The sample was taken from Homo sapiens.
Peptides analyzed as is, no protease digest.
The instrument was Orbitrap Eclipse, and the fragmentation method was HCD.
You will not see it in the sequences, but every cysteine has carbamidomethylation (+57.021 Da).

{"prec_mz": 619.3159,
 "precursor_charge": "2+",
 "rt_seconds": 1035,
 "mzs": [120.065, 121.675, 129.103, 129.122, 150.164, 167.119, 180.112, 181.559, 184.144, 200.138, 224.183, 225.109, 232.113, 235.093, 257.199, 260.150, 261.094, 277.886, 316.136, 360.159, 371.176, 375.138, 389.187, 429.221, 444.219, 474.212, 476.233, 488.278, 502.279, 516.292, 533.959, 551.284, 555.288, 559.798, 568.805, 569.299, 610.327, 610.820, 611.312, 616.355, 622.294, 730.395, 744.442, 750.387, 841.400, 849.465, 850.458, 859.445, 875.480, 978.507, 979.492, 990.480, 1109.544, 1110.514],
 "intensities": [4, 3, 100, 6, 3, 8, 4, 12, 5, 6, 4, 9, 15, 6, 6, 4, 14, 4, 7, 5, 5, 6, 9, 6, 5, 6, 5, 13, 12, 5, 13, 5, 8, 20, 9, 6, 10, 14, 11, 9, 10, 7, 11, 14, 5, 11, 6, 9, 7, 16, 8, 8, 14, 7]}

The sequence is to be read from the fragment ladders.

The neutral mass of the precursor (m/z 619.3159, 2+) is 1236.617 Da.

The y ladder begins at 19.018 (water plus a proton) and is read from the C-terminus:
y1 120.065: +101.047 = T
y2 235.093: +115.028 = D
y 622.294: +387.201 = residues not identified by this step
y 750.387: +128.093 = K
y 849.465: +99.078 = V
y 978.507: +129.042 = E
y 1109.544: +131.037 = M
Delta (MH+ - last y): 128.08 = K

b ladder, starting at 1.007 for a proton, read from the N-terminus:
b2 260.150: +259.143 = a gap (could be K + M, in either order)
b3 389.187: +129.037 = E
b5 616.355: +227.168 = a gap (could be K + V, in either order)
b6 744.442: +128.087 = K

From b 744.442, y 235.093 and the neutral mass: 259.10 = a gap (could be C(+57.02) + V, or M + Q, in either order)

The steps fix KMEVKK[259.10]DT, where a mass stands for residues that they leave open.

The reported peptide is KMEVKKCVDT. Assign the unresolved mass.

259.10: C(+57.02)V, 259.099 by calculation
The peptide's calculated mass is 1236.621 Da.

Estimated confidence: very high
Peaks accounted for:
| m/z | ion |
|---|---|
| 120.065 | y1+ |
| 235.093 | y2+ |
| 622.294 | y5+ |
| 750.387 | y6+ |
| 849.465 | y7+ |
| 978.507 | y8+ |
| 1109.544 | y9+ |
| 260.150 | b2+ |
| 389.187 | b3+ |
| 616.355 | b5+ |
| 744.442 | b6+ |
| 502.279 | b8++ |
| 559.798 | b9++ |
| 371.176 | b3-H2O+ |
| 444.219 | b7-NH3++ |
| 551.284 | b9-NH3++ |
| 610.327 | prec-H2O++ |
| 610.820 | prec-NH3++ |
| 360.159 | internal-MEV |
| 375.138 | internal-CVD |